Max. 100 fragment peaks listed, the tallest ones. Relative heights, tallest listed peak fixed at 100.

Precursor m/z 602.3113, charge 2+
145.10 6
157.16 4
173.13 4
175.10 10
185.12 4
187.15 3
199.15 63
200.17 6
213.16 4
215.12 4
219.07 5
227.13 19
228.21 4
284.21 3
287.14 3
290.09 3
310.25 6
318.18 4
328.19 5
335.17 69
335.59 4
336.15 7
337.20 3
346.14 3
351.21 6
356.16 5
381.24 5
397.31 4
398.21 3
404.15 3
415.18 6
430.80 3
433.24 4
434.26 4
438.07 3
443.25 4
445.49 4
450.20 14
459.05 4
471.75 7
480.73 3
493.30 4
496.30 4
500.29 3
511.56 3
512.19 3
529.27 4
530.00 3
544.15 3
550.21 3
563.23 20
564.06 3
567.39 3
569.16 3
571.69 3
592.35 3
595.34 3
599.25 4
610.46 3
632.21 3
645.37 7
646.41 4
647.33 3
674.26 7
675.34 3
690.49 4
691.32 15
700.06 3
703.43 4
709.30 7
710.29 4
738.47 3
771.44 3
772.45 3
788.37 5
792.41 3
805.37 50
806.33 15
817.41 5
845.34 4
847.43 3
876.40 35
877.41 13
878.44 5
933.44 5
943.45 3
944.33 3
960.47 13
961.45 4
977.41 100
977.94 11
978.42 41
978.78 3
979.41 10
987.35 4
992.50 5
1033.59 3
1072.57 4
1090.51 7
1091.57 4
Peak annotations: 175.10 y_1, 335.17 y_2, 450.20 y_3, 563.23 y_4, 691.32 y_5, 805.37 y_6, 876.40 y_7, 977.41 y_8, 1090.51 y_9, 227.13 b_2, 328.19 b_3, 157.16 y_1-H2O, 674.26 y_5-NH3, 788.37 y_6-NH3, 960.47 y_8-NH3, 1072.57 y_9-H2O, 310.25 b_3-H2O, 381.24 b_4-H2O, 496.30 b_5-NH3, 199.15 a_2, 564.06 y_4 isotope, 675.34 y_5-NH3 isotope, 806.33 y_6 isotope, 877.41 y_7 isotope, 961.45 y_8-NH3 isotope, 1091.57 y_9 isotope
Shortlist:
#1 IITANQLDC(+57.02)R [very high, 99%]
Modifications: carbamidomethylation on C9
Theoretical neutral mass: 1202.6078 Da
Intensity explained: 60%
Cleavages seen: 9 of 9
Source protein: Gamma-glutamyl phosphate reductase (proA, Q112S1)
Protein's organism: Trichodesmium erythraeum

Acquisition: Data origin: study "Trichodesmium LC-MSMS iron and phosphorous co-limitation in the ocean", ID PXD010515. Species of origin: Trichodesmium erythraeum IMS101. Sample conditions: strain: IMS101. The protease used was trypsin. Recorded on Orbitrap Fusion. Expect fragment mass errors of up to 0.5 m/z.